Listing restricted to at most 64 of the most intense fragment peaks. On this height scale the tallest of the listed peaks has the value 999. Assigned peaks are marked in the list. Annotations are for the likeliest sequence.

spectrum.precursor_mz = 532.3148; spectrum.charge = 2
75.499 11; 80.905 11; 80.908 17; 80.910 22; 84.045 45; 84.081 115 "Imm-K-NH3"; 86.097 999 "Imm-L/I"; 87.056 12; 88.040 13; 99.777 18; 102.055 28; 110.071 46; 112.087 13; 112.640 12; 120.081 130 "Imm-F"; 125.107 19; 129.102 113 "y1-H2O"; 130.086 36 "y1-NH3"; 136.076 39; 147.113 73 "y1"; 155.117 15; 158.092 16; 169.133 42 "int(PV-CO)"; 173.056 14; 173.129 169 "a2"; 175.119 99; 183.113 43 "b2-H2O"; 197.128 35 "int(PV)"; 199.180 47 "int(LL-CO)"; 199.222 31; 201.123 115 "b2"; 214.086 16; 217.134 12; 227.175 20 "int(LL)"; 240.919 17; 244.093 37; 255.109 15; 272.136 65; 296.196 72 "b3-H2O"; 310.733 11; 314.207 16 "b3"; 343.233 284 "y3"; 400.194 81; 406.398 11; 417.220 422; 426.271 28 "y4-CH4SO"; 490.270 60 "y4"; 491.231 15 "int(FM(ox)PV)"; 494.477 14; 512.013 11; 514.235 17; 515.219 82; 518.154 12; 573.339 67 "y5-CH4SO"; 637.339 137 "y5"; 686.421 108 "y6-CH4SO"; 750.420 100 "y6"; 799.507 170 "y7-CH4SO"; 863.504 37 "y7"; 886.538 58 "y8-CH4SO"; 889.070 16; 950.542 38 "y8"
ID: LSLLFM(ox)PVK
Certainty: 99%
Modifications: oxidation on M6
Precursor mass error: +0.3 ppm
Share of listed intensity explained: 70%
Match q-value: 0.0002
Protein match: Anion exchange protein (G4VMR3)
Residues: 1070-1078
Organism: Schistosoma mansoni
Residues whose order the peaks leave open: P7-V8

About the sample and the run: The sample material stems from Schistosoma mansoni. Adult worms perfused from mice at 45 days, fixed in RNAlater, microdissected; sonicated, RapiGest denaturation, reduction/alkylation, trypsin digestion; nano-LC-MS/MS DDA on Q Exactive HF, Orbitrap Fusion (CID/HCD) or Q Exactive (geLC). Proteins were digested with trypsin.